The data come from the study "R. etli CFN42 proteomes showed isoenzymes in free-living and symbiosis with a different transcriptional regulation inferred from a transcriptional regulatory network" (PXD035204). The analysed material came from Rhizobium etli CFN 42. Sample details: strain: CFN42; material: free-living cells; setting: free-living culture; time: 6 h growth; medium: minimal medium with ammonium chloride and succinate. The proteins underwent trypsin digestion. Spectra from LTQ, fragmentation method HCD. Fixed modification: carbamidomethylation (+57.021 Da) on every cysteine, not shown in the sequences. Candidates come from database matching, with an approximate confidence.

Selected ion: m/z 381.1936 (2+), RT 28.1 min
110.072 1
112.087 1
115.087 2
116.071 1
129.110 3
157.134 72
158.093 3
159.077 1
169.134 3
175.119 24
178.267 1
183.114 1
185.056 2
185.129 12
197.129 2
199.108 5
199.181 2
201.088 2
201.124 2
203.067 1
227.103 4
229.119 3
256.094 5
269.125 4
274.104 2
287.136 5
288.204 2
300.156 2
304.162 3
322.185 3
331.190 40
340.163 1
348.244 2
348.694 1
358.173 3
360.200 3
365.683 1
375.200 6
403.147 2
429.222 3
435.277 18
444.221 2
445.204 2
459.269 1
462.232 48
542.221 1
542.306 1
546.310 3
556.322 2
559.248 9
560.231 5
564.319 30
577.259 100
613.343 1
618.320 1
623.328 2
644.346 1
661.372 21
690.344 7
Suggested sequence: ALDSAER (99%)
Molecular formula: C30H52N10O13
Theoretical neutral mass: 760.3715 Da
Error: +1.5 ppm
Explained intensity: 66%
Bonds covered: 6 of 6
Protein match: Pseudouridine-5'-phosphate glycosidase (psuG, Q2K7T1)
Species: Rhizobium etli
Order not shown by the fragments: none
Fragment assignments: imm R-NH3 at 112.087, a2 at 157.134, y1-NH3 at 158.093, internal SA at 159.077, y1 at 175.119, internal DS-H2O at 185.056, b2 at 185.129, internal AE at 201.088, internal LD-CO at 201.124, internal DS at 203.067, internal LD at 229.119, internal DSA-H2O at 256.094, internal DSA at 274.104, y2-NH3 at 287.136, b3 at 300.156, y2 at 304.162, y3-NH3 at 358.173, y3 at 375.200, internal DSAE at 403.147, y4-H2O at 444.221, y4-NH3 at 445.204, y4 at 462.232, y5-H2O at 559.248, y5-NH3 at 560.231, y5 at 577.259, y6 at 690.344